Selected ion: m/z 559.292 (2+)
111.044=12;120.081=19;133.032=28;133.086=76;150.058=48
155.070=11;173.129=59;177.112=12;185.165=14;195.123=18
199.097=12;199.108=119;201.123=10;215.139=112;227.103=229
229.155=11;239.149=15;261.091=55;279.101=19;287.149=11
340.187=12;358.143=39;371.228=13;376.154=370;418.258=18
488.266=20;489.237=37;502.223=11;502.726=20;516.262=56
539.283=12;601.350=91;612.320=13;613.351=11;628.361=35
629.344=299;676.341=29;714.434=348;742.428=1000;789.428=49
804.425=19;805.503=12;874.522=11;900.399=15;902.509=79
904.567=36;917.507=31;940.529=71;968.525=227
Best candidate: RDMIILPEM
Estimated probability: 0.99
Modifications: none
Monoisotopic mass: 1116.5671 Da
Cleavages seen: 5 of 8
Protein match: Small ribosomal subunit protein uS19 (RPS15, P62841)
Protein positions: 81-89
Neutral mass: 1116.569 Da
Order not fixed by the main ion series: R1-I4
Peaks accounted for:
742.428 b6+
376.154 y3+
714.434 a6+
629.344 b5+
227.103 int(PE)
968.525 b8+
199.108 int(PE-CO)
601.350 a5+
940.529 a8+
516.262 b4+
261.091 y2-H2O+
150.058 y1+
358.143 y3-H2O+
489.237 y4+
488.266 a4+
279.101 y2+
612.320 b5-NH3+
340.187 int(LPE)

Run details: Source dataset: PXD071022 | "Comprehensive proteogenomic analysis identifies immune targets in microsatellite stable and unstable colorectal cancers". Organism: Homo sapiens. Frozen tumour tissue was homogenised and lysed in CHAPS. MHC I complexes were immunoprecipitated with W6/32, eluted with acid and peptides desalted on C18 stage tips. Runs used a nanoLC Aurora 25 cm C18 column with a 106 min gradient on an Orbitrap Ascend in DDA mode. Sample details: material: primary tumor tissue (colon); clinical group: colorectal adenocarcinoma; extract: HLA class I peptides (W6/32 immunoprecipitation). A protease was not used on the sample before the peptides were measured. Mass spectrometer used: Orbitrap Ascend.